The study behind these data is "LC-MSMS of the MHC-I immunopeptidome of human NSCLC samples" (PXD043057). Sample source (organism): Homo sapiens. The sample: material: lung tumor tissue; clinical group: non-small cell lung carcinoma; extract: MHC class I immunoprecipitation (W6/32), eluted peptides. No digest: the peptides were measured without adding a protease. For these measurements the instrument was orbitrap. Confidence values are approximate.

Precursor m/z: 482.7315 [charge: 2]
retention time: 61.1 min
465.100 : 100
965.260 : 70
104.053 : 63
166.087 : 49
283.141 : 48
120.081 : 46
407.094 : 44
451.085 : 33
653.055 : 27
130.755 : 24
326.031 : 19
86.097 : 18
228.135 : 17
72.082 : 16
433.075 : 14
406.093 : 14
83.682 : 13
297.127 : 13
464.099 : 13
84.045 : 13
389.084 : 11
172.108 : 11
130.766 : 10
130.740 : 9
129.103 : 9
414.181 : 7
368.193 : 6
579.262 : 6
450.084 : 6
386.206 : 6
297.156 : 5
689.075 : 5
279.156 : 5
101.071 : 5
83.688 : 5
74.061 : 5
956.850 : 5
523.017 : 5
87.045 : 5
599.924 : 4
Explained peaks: 166.09 is y1+ +F; 297.13 is y2+ +M; 579.26 is y5+ +PGQ; 228.14 is b2+ +VQ; 386.21 is b4+ +SA; 297.16 is b3-H2O+; 368.19 is b4-H2O+; 283.14 is internal PGQ; 414.18 is internal PGQM; 72.08 is immonium V; 84.05 is immonium Q-NH3; 101.07 is immonium Q; 104.05 is immonium M; 120.08 is immonium F
Best match: VQSAPGQMF, confident
Modified residues: none; Chemical formula: C42H65N11O13S; Monoisotopic mass: 963.4484 Da; Explained intensity: 38%; Backbone bonds with an ion: 4 of 8; Source protein: Galectin-9 (LGALS9, O00182); Residues: 200-208; Order taken from the database: V1-Q2, S3-A4, P5-Q7